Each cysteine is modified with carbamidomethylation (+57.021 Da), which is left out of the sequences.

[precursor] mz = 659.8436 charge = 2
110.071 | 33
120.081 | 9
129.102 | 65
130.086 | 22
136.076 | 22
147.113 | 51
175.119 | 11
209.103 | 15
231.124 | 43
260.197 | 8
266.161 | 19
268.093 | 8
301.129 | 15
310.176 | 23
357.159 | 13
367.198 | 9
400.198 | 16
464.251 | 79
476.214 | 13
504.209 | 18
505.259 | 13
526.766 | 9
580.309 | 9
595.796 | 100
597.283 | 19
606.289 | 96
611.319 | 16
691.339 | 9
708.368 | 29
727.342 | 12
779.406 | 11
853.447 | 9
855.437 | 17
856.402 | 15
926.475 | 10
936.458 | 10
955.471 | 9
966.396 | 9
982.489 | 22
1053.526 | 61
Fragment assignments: 110.071 imm(H), 120.081 imm(F), 129.102 y1-H2O, 130.086 y1-NH3, 136.076 imm(Y), 147.113 y1, 209.103 HA internal, 266.161 b2, 310.176 y2, 367.198 y3, 464.251 y4, 505.259 b9++, 595.796 y10++, 611.319 y5, 691.339 b6-NH3, 708.368 b6, 853.447 y7, 855.437 b7, 982.489 y8, 1053.526 y9
Proposed peptide: KHAEEIFPGYK
Probability: 99%
Molecular formula: C62H91N15O17 | Theoretical neutral mass: 1317.6717 Da | Bond coverage: 9 of 10 | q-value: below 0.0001 | From protein: Polyphosphate kinase (ppk, A0AA86AN10) | Stretches of unproven order: E5-I6

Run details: Species listed for the study: Sulfurospirillum multivorans and Sulfurospirillum cavolei NBRC 109482. Experimental condition: material: cells; extract: crude extract, short SDS gel cleanup. The proteins underwent trypsin digestion. Note that the data were acquired on Orbitrap Fusion with HCD fragmentation.